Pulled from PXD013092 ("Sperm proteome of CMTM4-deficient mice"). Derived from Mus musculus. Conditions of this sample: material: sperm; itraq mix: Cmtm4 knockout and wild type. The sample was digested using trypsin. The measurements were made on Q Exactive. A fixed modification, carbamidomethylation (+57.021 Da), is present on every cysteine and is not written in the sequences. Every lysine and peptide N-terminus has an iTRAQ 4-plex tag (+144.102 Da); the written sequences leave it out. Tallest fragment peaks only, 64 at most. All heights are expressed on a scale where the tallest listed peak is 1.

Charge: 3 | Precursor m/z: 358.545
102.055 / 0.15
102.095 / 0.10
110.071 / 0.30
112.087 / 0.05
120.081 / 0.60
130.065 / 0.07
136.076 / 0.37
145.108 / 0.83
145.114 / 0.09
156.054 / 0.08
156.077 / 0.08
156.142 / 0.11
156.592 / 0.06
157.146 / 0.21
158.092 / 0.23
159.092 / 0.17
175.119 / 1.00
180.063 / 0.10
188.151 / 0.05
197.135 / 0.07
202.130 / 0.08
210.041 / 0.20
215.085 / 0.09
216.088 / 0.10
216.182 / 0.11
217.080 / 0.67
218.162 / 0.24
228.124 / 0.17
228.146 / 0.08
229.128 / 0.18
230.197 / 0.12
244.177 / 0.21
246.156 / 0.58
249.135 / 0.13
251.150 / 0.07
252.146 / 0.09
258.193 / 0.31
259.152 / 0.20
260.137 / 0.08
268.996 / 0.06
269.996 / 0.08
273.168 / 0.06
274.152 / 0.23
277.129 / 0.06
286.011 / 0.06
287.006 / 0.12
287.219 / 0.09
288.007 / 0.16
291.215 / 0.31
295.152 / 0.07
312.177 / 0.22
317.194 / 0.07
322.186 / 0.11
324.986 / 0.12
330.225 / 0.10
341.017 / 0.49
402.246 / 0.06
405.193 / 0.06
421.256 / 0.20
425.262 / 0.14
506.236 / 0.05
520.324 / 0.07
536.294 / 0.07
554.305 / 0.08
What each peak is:
m/z 175.119: y1
m/z 312.177: y2
m/z 156.592: y2²⁺
m/z 425.262: y3
m/z 554.305: y4
m/z 258.193: b1
m/z 421.256: b2
m/z 520.324: b3
m/z 158.092: y1-NH3
m/z 295.152: y2-NH3
m/z 536.294: y4-H2O
m/z 230.197: a1
m/z 102.055: immonium E
m/z 110.071: immonium H
m/z 112.087: immonium R-NH3
m/z 136.076: immonium Y
m/z 145.108: intact tag
Top candidate: LYVELHR 98%
Molecular formula: C47[13C]3H80N13[15N]O12
Share of listed intensity explained: 37%
Backbone bonds with an ion: 6 of 6
From protein: UBX domain-containing protein 1 (Ubxn1, Q922Y1)
Observed mass: 1072.613 Da